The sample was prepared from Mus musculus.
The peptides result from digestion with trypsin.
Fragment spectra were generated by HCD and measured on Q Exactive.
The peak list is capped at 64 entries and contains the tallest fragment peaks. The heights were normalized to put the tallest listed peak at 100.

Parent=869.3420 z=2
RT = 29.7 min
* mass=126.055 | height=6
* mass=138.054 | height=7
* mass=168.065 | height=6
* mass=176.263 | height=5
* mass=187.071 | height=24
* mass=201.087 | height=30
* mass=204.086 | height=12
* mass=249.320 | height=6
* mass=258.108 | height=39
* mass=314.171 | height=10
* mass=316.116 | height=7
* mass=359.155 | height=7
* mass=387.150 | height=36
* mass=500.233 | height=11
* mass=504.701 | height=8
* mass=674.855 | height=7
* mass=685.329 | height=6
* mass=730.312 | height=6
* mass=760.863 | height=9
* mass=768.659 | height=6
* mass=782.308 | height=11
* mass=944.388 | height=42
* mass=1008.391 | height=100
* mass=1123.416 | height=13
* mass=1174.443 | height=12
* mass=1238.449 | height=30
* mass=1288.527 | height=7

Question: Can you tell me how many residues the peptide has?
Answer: Residues: 15.

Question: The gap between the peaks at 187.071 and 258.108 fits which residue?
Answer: Peak-to-peak difference 71.037; matches alanine (A), residue mass 71.037.

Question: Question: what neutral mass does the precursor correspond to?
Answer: Multiplying (m/z − 1.00728) by 2 gives a neutral mass of 1736.669 Da.

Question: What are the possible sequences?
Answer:
* ADAELDDPESEDM[Oxidation]ER | 99%

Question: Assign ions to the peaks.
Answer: {"b2": 187.071, "int AE": 201.087, "b3": 258.108, "int AEL": 314.171, "int DAE": 316.116, "a4": 359.155, "b4": 387.150, "b5": 500.233, "y8++": 504.701, "y8-CH4SO": 944.388, "y8": 1008.391, "y9": 1123.416, "y10-CH4SO": 1174.443, "y10": 1238.449}

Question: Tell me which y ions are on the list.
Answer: y8, y9 and y10.